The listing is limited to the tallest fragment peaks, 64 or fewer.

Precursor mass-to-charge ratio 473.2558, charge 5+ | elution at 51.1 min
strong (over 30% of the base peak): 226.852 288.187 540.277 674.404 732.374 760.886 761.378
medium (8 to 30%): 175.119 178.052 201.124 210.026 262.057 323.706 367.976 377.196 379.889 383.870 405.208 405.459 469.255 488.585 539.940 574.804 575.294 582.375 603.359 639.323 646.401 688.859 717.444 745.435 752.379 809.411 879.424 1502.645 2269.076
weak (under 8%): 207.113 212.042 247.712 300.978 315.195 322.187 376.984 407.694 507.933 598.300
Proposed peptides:
  YGRLLAAPGSVELRGSHEFFR, 99%
Mods: none
Mass error: +3.6 ppm
Intensity explained: 50%
Bonds covered: 14 of 20
From protein: Alpha-2-macroglobulin (A2M, F6RI47)
Residues the ladder does not order: Y1-R3, L13-R14, G15-H17
Marked peaks: 760.886 = y13^2, 674.404 = b6, 540.277 = y14^3 isotope, 732.374 = y12^2, 639.323 = y10^2, 175.119 = y1, 745.435 = b7, 717.444 = a7, 539.940 = y14^3, 574.804 = y9^2, 688.859 = y11^2, 603.359 = b5, 377.196 = b3, 469.255 = y3, 809.411 = y14^2, 752.379 = y13-NH3^2, 488.585 = y12^3, 646.401 = a6, 879.424 = y7, 322.187 = y2, 598.300 = y4

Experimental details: The biological material was derived from Equus caballus. Sample details: health: non-pregnant; time: day 14 post-ovulation. For digestion, trypsin was used. Note that fragmentation was by HCD.